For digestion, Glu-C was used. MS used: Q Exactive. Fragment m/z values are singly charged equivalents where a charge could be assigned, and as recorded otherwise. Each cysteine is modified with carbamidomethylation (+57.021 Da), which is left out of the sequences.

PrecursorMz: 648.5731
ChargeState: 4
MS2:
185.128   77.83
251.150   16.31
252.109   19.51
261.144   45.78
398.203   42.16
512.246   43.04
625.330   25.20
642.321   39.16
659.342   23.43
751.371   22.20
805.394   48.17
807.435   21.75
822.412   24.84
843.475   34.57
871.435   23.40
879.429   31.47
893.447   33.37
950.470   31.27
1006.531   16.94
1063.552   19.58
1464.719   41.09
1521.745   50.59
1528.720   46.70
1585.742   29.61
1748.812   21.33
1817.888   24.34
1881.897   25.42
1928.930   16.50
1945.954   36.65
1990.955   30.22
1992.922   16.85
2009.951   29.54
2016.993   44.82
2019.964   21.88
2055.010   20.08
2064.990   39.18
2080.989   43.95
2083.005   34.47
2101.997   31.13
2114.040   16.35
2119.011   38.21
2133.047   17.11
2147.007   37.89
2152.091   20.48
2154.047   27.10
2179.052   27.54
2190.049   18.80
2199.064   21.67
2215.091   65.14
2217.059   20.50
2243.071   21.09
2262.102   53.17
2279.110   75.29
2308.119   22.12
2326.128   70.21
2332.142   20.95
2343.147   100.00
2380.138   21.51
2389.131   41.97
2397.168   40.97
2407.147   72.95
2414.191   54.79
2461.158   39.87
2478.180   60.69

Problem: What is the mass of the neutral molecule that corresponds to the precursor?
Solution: Multiplying (m/z − 1.00728) by 4 gives a neutral mass of 2590.263 Da.

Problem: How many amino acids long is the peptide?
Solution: 23 residues long.

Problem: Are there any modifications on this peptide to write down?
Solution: Yes. What should be reported: oxidation on M14 and oxidation on M17.

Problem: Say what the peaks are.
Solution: b2 185.128, y2 261.144, y3 398.203, y4 512.246, y5 625.330, y7-CH4SO 807.435, b8 843.475, y7 871.435, b9 1006.531, b10 1063.552, y13-CH4SO 1464.719, y14-CH4SO 1521.745, y13 1528.720, y14 1585.742, y15 1748.812, y19-CH4SO 2114.040, y20-CH4SO 2215.091, y21-CH4SO 2343.147, y21-H2O 2389.131, y21 2407.147, y22-CH4SO 2414.191, y22-NH3 2461.158, y22 2478.180

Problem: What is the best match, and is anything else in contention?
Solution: LAQTTRTAYGPNGM(+15.99)NKM(+15.99)VINHLE (very high)

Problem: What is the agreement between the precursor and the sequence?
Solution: Calculation gives m/z 648.5731, hence an error of 0.0 ppm.

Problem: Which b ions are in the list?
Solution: b2, b8, b9 and b10.

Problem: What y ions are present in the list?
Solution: y2, y3, y4, y5, y7, y13, y14, y15, y21 and y22.